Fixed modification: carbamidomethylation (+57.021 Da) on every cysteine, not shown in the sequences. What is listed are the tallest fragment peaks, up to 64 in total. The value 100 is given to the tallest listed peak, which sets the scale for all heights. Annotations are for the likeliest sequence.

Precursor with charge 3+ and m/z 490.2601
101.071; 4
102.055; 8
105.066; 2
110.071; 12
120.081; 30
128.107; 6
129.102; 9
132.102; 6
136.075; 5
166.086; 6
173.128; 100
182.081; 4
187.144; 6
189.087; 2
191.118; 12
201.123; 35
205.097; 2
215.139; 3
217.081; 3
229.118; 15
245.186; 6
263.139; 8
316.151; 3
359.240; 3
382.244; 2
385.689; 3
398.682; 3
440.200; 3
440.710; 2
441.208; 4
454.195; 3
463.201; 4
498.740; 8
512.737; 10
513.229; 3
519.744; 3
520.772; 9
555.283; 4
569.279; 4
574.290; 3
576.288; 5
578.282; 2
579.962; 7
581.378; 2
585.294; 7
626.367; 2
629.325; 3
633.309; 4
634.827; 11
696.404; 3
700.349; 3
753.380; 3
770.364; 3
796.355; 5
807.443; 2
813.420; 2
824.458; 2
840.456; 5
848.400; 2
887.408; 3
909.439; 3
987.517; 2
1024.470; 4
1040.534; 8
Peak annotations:
y1 +L: 132.102
y2 +I: 245.186
y3 +H: 382.244
y5 +KA: 581.378
y6 +D: 696.404
y7 +Q: 824.458
y9 +SE: 1040.534
y9++: 520.772
y10++ +E: 585.294
y11++ +V: 634.827
b2 +SI: 201.123
y7-NH3: 807.443
y10-H2O++: 576.288
a2: 173.128
int. ES-CO: 189.087
int. ES: 217.081
int. VE: 229.118
int. VES: 316.151
immonium Q: 101.071
immonium E: 102.055
immonium H: 110.071
Suggested sequence: SIVESEQDKAHIL - confident
Modified residues: none
Chemical formula: C63H105N17O23
Calculated monoisotopic mass: 1467.7569 Da
Mass error: +1.1 ppm
Share of listed intensity explained: 54%
Backbone bonds with an ion: 9 of 12
From protein: Superkiller complex protein 3 (SKIC3, Q6PGP7)

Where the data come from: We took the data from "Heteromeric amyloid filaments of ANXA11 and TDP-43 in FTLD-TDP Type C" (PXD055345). The sample was taken from Homo sapiens. Conditions of this sample: material: prefrontal cortex, sarkosyl-insoluble filament extract; clinical group: FTLD-TDP type C; extract: sarkosyl-insoluble, chymotrypsin digest; fraction: 1. Digestion enzyme: chymotrypsin. Peptides were fragmented with HCD and the spectra were recorded on Q Exactive Plus.